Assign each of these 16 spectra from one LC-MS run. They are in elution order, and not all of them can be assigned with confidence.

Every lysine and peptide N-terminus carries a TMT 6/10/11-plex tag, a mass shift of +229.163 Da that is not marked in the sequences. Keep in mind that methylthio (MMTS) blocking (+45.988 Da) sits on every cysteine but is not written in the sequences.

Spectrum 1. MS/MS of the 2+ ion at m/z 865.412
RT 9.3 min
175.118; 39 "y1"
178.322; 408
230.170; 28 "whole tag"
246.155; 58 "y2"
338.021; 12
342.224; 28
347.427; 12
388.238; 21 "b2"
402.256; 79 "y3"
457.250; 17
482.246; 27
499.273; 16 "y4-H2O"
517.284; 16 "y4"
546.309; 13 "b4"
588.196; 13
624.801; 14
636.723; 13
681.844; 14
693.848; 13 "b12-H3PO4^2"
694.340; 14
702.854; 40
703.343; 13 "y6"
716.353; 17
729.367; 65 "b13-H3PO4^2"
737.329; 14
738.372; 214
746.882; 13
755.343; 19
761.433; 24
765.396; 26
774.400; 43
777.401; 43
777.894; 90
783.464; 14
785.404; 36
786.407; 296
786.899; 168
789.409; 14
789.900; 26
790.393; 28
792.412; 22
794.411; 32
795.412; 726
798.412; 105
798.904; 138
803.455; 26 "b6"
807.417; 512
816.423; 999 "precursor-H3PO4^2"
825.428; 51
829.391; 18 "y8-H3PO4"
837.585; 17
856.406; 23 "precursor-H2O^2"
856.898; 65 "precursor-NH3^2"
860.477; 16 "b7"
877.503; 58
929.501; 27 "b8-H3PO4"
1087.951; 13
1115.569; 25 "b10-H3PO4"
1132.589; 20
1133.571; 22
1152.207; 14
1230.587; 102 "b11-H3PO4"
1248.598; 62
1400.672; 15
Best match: ASSATRGS[Phospho]GEDRAR
Estimated confidence: 99%
Modifications: phosphorylation on S8
Elemental formula: C61[13C]4H114N24[15N]O28P
Monoisotopic mass: 1728.8107 Da
Share of listed intensity explained: 32%
Organism: Mus musculus
Neutral mass: 1728.809 Da

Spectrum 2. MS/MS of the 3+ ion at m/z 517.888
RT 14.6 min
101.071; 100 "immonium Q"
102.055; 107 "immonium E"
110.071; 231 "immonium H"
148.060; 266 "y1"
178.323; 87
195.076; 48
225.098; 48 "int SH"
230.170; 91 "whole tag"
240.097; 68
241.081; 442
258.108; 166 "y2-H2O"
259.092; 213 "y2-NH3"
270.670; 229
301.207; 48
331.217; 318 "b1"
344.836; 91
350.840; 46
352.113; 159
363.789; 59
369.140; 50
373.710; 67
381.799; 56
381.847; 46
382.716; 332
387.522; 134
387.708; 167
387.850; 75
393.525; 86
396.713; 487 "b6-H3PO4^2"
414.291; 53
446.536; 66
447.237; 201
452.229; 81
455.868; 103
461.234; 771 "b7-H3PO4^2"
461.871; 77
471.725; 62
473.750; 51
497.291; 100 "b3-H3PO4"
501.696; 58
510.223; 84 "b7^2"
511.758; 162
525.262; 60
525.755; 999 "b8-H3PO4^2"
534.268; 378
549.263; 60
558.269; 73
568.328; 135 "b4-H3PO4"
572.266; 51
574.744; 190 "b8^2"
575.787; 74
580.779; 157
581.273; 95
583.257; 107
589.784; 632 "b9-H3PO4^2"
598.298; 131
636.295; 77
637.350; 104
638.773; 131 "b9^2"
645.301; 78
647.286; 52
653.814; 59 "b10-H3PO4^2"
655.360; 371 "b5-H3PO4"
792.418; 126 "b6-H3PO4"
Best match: TPS[Phospho]ASHEEQQE
Estimated confidence: 50%
Next best: TPSAS[Phospho]HEEQQE, probability 45%
Organism: Mus musculus
Neutral mass: 1550.642 Da

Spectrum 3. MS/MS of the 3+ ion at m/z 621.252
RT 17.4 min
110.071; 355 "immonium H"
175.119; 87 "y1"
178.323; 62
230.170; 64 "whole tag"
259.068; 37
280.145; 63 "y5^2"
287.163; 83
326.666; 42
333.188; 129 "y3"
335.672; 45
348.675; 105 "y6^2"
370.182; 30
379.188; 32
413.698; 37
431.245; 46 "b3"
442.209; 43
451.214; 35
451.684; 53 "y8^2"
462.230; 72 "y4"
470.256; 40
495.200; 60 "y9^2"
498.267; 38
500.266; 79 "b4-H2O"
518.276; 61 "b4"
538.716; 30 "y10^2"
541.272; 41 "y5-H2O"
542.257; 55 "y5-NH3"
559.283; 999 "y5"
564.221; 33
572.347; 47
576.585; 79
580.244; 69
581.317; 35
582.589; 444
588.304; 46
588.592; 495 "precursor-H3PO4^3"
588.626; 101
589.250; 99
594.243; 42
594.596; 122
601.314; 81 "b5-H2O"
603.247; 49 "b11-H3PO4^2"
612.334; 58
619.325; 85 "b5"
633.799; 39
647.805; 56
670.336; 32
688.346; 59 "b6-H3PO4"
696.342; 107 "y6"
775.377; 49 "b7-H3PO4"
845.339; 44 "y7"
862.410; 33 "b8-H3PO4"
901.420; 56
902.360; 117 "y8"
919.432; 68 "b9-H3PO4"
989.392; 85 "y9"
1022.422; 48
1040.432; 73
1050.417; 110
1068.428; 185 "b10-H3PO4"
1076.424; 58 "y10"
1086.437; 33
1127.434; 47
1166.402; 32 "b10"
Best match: GSGSTS[Phospho]SSGCHPEGTR
Estimated confidence: 90%
Modifications: phosphorylation on S6
Elemental formula: C65[13C]4H114N22[15N]O31PS2
Monoisotopic mass: 1860.7335 Da
Share of listed intensity explained: 64%
Organism: Mus musculus
Neutral mass: 1860.734 Da

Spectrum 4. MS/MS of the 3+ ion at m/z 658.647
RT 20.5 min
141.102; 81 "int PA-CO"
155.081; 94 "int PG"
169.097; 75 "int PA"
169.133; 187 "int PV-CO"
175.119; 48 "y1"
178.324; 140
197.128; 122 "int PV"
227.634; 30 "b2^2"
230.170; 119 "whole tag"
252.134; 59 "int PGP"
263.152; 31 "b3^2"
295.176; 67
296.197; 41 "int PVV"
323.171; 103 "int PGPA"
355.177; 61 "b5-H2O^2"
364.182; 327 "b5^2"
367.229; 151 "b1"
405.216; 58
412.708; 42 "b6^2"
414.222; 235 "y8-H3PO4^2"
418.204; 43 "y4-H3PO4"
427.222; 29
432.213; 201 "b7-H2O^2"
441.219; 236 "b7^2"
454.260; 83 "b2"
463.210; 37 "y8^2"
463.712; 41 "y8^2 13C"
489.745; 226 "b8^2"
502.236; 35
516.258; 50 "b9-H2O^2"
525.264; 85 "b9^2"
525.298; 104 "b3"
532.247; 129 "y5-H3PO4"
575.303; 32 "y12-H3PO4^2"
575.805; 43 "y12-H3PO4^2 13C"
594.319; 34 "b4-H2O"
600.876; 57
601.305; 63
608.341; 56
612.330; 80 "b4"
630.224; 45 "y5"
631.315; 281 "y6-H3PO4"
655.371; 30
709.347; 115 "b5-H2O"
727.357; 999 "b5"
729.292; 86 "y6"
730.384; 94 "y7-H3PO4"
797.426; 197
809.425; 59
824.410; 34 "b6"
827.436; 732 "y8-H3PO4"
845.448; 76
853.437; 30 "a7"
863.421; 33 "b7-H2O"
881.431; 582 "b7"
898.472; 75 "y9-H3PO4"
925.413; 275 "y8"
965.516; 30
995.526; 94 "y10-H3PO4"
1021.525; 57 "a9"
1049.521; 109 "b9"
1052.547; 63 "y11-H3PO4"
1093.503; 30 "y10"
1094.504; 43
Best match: HSASDPGPAPVVNSSS[Phospho]R
Estimated confidence: 35%
Next best: HSASDPGPAPVVNSS[Phospho]SR, probability 35%; HSASDPGPAPVVNS[Phospho]SSR, probability 25%
Organism: Mus musculus
Neutral mass: 1972.919 Da

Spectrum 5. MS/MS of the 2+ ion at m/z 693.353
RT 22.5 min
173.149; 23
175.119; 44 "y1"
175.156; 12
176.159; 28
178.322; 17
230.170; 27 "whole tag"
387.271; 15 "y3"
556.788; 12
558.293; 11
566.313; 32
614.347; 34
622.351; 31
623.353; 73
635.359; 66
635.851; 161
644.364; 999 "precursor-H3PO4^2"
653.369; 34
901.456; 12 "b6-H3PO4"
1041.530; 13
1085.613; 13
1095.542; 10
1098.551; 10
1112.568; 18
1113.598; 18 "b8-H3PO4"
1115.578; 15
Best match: S[Phospho]TSREELVR
Estimated confidence: 50%
Next best: STS[Phospho]REELVR, probability 25%; ST[Phospho]SREELVR, probability 15%
Organism: Mus musculus
Neutral mass: 1384.691 Da

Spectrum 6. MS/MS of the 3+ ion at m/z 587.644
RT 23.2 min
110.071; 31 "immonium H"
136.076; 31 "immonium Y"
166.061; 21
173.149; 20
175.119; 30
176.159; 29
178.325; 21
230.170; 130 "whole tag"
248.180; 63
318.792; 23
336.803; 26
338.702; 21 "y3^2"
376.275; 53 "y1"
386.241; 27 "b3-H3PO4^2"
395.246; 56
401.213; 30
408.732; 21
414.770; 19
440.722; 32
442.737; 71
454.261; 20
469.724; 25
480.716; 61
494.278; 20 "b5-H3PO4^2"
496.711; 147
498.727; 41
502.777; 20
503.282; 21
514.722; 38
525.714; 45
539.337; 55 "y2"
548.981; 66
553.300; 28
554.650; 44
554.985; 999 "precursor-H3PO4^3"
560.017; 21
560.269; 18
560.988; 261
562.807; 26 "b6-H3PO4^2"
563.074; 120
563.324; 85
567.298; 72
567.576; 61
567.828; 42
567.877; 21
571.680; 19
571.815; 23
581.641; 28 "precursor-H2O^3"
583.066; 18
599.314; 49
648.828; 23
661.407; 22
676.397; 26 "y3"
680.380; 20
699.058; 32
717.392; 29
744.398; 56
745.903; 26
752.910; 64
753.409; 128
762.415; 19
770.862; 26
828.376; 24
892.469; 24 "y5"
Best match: S[Phospho]KDSEHYK
Estimated confidence: 90%
Next best: SKDS[Phospho]EHYK, probability 5%
Modifications: phosphorylation on S1
Elemental formula: C66[13C]12H125N15[15N]3O25P
Monoisotopic mass: 1759.9115 Da
Share of listed intensity explained: 39%
Organism: Mus musculus
Neutral mass: 1759.910 Da

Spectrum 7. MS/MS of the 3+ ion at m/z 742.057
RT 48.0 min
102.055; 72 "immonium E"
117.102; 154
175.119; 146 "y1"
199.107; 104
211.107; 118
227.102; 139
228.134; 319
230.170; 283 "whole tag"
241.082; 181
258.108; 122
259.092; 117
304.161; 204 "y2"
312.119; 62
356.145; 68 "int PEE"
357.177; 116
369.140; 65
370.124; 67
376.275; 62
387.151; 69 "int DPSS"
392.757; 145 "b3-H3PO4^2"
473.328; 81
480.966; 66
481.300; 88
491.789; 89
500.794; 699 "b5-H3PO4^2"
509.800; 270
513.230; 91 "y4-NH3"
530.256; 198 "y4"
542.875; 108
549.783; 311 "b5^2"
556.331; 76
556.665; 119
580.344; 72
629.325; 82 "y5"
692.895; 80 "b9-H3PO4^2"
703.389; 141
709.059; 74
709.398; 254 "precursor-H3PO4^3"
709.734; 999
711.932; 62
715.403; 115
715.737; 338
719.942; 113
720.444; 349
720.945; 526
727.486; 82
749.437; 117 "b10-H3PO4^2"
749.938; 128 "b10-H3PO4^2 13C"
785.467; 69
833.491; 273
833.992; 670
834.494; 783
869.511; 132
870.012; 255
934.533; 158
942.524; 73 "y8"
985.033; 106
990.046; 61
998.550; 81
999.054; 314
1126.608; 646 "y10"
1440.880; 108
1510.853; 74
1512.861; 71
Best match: KQS[Phospho]TDPSSILVPEER
Estimated confidence: 95%
Modifications: phosphorylation on S3
Elemental formula: C87[13C]8H161N22[15N]2O34P
Monoisotopic mass: 2223.1554 Da
Share of listed intensity explained: 30%
Organism: Mus musculus
Neutral mass: 2223.149 Da

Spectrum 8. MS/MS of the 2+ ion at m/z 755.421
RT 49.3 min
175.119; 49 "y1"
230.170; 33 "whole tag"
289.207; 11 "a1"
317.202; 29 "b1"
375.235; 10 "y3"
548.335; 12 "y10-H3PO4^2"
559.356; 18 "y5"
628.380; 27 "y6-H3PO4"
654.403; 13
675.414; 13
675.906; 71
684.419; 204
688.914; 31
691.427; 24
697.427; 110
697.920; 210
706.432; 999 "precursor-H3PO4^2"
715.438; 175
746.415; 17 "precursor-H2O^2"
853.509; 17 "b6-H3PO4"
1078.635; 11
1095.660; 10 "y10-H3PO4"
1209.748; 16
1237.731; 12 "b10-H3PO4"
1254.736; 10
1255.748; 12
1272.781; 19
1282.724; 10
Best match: SPLRTS[Phospho]LASLR
Estimated confidence: 90%
Next best: SPLRT[Phospho]SLASLR, probability 5%
Modifications: phosphorylation on S6
Elemental formula: C59[13C]4H114N18[15N]O21P
Monoisotopic mass: 1508.8279 Da
Share of listed intensity explained: 57%
Organism: Mus musculus
Neutral mass: 1508.827 Da

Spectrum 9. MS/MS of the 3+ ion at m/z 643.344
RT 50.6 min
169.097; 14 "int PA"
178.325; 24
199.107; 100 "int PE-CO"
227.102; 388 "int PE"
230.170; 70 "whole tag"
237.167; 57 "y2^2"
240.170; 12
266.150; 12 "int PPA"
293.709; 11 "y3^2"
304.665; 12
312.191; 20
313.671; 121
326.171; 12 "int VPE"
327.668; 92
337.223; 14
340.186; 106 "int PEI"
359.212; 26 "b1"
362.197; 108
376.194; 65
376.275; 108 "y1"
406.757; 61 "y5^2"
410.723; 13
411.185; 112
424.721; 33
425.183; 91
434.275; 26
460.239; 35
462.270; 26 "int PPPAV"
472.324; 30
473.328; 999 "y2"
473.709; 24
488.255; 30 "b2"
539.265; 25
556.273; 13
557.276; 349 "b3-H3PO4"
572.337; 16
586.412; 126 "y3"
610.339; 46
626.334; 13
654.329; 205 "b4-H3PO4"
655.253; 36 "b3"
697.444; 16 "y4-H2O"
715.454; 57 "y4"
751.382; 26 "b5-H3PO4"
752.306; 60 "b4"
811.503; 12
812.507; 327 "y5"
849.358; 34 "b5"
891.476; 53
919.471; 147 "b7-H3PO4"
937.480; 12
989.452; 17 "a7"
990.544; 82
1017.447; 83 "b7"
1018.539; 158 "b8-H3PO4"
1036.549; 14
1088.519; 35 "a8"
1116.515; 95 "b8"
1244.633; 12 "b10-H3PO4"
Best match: EES[Phospho]PPPAVPEIPK
Estimated confidence: 99%
Modifications: phosphorylation on S3
Elemental formula: C79[13C]8H141N16[15N]2O28P
Monoisotopic mass: 1927.0109 Da
Share of listed intensity explained: 77%
Organism: Mus musculus
Neutral mass: 1927.010 Da

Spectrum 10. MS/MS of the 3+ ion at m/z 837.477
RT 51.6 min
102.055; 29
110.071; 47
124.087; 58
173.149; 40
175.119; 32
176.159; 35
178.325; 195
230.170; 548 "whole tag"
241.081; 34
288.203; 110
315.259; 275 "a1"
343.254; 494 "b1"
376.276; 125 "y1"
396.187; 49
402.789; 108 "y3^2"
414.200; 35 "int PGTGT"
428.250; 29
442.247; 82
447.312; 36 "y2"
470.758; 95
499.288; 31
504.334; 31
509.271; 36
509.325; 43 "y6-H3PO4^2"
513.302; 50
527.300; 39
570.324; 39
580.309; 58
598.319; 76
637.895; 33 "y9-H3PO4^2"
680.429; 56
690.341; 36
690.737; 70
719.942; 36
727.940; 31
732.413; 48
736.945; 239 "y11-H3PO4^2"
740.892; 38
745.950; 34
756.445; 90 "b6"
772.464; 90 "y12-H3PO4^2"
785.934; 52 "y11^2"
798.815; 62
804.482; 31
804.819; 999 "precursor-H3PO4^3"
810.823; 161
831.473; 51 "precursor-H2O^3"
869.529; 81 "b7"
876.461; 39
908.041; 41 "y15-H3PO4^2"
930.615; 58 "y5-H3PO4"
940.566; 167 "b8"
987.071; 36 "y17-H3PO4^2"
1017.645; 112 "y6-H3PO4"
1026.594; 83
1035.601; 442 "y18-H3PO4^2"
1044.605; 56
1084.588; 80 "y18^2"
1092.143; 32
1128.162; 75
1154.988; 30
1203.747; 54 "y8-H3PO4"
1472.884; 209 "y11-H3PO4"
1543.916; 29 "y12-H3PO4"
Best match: IPGTGTLAPTASVSGS[Phospho]KAK
Estimated confidence: 80%
Next best: IPGTGTLAPTASVS[Phospho]GSKAK, probability 20%
Organism: Mus musculus
Neutral mass: 2509.409 Da

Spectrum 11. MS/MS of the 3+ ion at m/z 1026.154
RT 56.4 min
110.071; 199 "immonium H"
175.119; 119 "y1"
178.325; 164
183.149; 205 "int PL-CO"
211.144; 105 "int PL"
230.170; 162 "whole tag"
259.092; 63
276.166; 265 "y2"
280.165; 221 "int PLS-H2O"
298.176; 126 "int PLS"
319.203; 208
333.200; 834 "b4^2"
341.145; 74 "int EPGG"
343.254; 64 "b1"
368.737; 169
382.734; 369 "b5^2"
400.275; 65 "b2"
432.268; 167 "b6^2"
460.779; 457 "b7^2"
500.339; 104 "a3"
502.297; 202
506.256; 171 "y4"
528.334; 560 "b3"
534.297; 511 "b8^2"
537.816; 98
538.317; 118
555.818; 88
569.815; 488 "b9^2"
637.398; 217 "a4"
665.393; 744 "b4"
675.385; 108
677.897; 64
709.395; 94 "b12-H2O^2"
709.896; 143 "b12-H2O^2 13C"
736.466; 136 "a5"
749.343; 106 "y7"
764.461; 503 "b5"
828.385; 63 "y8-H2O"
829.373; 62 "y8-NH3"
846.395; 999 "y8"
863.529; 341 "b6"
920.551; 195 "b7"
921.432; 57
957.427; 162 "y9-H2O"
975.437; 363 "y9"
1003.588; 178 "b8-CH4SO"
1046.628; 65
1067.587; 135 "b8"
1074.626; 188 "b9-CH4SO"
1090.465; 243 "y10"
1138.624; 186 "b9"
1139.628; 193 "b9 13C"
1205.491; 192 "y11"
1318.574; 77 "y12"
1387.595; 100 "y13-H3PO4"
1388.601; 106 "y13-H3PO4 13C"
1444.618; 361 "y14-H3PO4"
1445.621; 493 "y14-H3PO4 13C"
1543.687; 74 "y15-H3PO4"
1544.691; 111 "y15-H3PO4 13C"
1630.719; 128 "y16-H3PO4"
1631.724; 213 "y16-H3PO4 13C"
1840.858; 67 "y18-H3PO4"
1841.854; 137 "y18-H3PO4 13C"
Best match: LGQHVVGM[Oxidation]APLSVGS[Phospho]LDDEPGGETETR
Estimated confidence: 95%
Modifications: oxidation on M8 and phosphorylation on S15
Elemental formula: C123[13C]4H208N34[15N]O49PS
Monoisotopic mass: 3075.4423 Da
Share of listed intensity explained: 90%
Organism: Mus musculus
Neutral mass: 3075.440 Da

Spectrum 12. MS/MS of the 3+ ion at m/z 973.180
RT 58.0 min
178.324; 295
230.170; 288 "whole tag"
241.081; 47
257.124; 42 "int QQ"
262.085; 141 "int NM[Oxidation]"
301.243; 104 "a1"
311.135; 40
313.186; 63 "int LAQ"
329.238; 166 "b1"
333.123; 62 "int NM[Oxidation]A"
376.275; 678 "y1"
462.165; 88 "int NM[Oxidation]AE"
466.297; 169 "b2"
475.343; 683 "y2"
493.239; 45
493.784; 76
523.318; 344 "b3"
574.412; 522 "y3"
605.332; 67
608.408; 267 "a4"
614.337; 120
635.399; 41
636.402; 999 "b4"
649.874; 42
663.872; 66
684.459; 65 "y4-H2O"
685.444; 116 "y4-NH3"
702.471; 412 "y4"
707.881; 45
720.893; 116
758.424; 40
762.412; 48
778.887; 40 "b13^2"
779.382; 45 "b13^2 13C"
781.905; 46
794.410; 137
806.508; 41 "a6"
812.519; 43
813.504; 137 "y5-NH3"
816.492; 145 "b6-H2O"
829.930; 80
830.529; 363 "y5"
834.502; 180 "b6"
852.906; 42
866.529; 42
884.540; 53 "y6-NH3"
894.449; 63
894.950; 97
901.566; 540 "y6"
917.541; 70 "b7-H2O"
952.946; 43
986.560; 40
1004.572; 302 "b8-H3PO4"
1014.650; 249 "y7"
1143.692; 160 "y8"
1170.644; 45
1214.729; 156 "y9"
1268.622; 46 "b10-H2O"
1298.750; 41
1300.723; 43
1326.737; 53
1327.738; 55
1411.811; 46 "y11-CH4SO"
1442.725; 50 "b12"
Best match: VHGLPTTS[Phospho]PSGVNM[Oxidation]AELAQQVVK
Estimated confidence: 80%
Next best: VHGLPTT[Phospho]SPSGVNM[Oxidation]AELAQQVVK, probability 10%; VHGLPTTSPS[Phospho]GVNM[Oxidation]AELAQQVVK, probability 5%
Organism: Mus musculus
Neutral mass: 2916.518 Da

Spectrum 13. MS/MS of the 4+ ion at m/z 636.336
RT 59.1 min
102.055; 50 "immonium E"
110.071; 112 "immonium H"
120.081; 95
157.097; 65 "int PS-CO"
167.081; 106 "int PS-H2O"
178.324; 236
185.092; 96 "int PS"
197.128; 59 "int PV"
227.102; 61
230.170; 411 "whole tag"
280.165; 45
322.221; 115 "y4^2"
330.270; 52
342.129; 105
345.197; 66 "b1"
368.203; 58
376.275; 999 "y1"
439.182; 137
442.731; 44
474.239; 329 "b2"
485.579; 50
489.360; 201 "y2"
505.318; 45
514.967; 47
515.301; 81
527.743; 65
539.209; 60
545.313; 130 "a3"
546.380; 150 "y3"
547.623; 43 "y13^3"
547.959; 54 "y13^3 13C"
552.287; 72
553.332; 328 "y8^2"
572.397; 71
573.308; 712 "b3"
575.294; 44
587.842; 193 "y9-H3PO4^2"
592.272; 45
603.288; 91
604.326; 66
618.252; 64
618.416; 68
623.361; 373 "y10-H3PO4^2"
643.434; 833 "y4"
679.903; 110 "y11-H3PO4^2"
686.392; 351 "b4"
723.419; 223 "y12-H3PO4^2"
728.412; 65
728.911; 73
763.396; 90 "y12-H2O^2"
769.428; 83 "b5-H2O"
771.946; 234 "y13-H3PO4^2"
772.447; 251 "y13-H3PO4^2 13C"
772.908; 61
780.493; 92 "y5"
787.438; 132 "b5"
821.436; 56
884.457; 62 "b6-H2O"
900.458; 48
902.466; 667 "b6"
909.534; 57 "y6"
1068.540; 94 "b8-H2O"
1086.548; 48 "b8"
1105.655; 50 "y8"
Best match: DEVLTDPSLAS[Phospho]PVEHPGLK
Estimated confidence: 99%
Modifications: phosphorylation on S11
Elemental formula: C104[13C]8H183N24[15N]2O38P
Monoisotopic mass: 2541.3133 Da
Share of listed intensity explained: 80%
Organism: Mus musculus
Neutral mass: 2541.315 Da

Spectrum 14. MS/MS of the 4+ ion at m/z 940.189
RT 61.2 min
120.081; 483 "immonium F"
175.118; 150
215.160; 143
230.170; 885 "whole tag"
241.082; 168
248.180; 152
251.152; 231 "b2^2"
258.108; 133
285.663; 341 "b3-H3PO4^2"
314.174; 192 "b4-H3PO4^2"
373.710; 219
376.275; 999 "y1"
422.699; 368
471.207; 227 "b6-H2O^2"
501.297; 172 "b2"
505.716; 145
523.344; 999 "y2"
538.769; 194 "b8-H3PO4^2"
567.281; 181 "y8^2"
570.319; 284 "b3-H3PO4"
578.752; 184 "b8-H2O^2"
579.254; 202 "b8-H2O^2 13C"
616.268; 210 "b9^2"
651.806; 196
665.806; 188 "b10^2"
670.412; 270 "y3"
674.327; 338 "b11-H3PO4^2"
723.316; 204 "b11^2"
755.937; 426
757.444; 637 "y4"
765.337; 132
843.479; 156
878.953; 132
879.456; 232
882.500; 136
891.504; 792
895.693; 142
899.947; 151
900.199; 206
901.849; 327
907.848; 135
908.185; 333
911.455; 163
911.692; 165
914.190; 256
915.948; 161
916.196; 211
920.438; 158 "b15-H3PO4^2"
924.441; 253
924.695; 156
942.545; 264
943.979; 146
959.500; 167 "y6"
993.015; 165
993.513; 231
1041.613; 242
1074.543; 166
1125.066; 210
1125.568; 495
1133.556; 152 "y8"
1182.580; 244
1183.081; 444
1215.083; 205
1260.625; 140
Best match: RDS[Phospho]GFSSQGVDTYVEM[Oxidation]RPVSTSSSDSFFK
Estimated confidence: 70%
Next best: RDSGFSS[Phospho]QGVDTYVEM[Oxidation]RPVSTSSSDSFFK, probability 20%
Organism: Mus musculus
Neutral mass: 3756.727 Da

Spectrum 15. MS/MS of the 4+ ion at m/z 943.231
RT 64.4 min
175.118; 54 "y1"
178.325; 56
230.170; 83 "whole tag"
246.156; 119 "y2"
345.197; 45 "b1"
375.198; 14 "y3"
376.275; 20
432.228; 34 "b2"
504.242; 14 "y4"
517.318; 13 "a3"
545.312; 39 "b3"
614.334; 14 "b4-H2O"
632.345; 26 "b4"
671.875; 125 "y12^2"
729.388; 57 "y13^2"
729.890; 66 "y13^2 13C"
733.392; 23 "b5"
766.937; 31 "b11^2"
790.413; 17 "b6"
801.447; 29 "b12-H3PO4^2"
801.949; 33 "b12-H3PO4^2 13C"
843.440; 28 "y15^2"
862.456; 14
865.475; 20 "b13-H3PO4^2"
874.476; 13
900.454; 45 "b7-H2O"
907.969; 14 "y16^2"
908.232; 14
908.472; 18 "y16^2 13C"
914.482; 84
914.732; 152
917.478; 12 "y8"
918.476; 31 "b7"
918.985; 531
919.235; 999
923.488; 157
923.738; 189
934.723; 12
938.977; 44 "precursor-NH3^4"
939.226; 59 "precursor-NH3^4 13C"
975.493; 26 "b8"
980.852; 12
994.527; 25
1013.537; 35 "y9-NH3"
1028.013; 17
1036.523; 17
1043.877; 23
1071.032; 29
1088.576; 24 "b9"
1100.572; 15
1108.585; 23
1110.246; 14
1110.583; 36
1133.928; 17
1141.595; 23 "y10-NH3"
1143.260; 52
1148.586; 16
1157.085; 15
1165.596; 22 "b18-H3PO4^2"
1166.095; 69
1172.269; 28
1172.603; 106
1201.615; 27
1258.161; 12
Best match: DSLSTGQGLSKS[Phospho]QQELDDALQIGSLREEAR
Estimated confidence: 60%
Next best: DSLSTGQGLS[Phospho]KSQQELDDALQIGSLREEAR, probability 40%
Organism: Mus musculus
Neutral mass: 3768.895 Da

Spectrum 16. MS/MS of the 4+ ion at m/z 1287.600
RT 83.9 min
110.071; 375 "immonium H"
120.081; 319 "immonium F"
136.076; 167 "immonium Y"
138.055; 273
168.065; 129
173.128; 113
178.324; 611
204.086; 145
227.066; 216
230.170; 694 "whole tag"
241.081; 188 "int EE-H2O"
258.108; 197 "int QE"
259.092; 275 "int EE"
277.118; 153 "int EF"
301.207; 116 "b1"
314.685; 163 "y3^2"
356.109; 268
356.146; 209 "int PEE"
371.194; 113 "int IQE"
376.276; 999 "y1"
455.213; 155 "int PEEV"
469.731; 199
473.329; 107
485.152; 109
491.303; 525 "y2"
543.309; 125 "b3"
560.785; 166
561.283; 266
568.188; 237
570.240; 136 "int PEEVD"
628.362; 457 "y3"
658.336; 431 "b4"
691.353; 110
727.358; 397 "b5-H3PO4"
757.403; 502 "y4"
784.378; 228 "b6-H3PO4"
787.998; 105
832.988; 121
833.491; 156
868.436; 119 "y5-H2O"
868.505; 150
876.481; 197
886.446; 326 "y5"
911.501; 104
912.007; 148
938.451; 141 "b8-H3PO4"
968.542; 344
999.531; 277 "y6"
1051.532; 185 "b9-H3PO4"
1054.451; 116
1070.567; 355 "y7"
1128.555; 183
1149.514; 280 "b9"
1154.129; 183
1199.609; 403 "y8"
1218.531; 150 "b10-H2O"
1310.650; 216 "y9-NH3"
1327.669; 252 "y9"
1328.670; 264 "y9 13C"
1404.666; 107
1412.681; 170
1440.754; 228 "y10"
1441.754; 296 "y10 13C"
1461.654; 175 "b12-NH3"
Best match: ANQDS[Phospho]GPGLSLEEFIAFEHPEEVDYM[Oxidation]TEFVIQEALEEHDK
Estimated confidence: 90%
Modifications: phosphorylation on S5 and oxidation on M26
Elemental formula: C219[13C]8H339N50[15N]2O80PS
Monoisotopic mass: 5146.3724 Da
Share of listed intensity explained: 68%
Organism: Mus musculus
Neutral mass: 5146.371 Da

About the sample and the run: The sample is from Mus musculus. Conditions of this sample: strain: C57BL/6J; material: quadriceps muscle; extract: TiO2 phosphopeptide enrichment (acetyl-lysine flow-through); sex: female; mixed groups: young, aged, aged + Corylin, pooled reference. Cleavage enzyme: trypsin. Instrument for these spectra: Orbitrap Fusion Lumos.